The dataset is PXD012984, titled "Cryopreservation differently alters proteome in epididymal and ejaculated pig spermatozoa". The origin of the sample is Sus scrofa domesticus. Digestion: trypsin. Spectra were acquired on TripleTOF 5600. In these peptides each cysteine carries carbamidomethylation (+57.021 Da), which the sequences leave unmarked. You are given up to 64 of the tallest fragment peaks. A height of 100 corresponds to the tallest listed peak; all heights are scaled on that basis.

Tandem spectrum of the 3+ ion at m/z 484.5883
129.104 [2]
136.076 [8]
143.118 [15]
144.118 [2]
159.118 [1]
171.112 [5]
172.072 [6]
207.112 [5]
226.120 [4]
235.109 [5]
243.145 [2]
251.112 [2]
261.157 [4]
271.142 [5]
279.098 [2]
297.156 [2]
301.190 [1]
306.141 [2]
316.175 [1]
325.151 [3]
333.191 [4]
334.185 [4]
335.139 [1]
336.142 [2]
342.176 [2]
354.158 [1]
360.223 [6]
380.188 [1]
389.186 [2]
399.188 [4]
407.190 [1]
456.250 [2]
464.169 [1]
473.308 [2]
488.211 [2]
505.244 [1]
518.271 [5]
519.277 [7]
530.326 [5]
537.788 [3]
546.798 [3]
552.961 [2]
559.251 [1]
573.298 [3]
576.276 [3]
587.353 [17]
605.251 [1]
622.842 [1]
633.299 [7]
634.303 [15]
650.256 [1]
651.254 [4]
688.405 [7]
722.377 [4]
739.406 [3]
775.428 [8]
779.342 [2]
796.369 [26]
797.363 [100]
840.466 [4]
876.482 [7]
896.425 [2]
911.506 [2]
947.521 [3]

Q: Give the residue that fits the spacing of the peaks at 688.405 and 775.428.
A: Gap 87.023: serine (S), residue mass 87.032.

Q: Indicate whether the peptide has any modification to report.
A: Modifications to report: none.

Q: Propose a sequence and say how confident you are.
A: GNVAYATSTGGIVNK
How sure: confident, 99%
Alternative assignments: -

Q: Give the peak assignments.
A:
587.353,y6
136.076,imm. Y
775.428,y8
688.405,y7
876.482,y9
360.223,y3
172.072,b2
530.326,y5
271.142,b3
261.157,y2
947.521,y10
546.798,y11-H2O 2+
576.276,b6
325.151,b4-NH3
243.145,a3
342.176,b4
473.308,y4
488.211,b5-NH3
129.104,y1-H2O
505.244,b5
559.251,b6-NH3

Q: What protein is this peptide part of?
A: Isoaspartyl peptidase/L-asparaginase (ASRGL1, A0A4X1VGM4), residues 191 to 205 (not unique: other genes encoding it, 4).

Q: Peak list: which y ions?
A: y2, y3, y4, y5, y6, y7, y8, y9 and y10.

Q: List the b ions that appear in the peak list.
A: b2, b3, b4, b5 and b6.